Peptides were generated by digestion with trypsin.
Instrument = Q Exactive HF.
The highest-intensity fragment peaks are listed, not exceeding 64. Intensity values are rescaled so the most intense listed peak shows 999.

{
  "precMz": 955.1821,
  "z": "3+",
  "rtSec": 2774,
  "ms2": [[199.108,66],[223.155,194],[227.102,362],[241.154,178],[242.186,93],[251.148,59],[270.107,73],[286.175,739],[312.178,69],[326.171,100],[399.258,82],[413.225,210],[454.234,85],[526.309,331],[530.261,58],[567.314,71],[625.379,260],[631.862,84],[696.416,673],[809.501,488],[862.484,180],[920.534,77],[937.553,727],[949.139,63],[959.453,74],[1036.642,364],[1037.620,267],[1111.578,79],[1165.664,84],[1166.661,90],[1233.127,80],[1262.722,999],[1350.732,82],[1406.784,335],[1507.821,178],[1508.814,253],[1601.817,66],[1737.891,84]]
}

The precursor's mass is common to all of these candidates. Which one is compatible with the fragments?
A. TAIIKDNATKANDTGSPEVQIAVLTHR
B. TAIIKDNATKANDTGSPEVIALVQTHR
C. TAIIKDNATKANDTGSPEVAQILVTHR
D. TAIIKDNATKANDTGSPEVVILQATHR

Choose A, TAIIKDNATKANDTGSPEVQIAVLTHR.

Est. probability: 0.99
Peak labels:
199.11 internal-PE-CO
227.10 internal-PE
242.19 internal-IK
286.18 b3
312.18 y2
326.17 internal-PEV
399.26 b4
413.23 y3
526.31 y4
567.31 internal-PEVQI
625.38 y5
631.86 y11 2+
696.42 y6
809.50 y7
920.53 y8-NH3
937.55 y8
1036.64 y9
1111.58 y21 2+
1165.66 y10
1166.66 y10 iso1
1233.13 y23 2+
1262.72 y11
1406.78 y13
1507.82 y14
1508.81 y14 iso1
1601.82 b16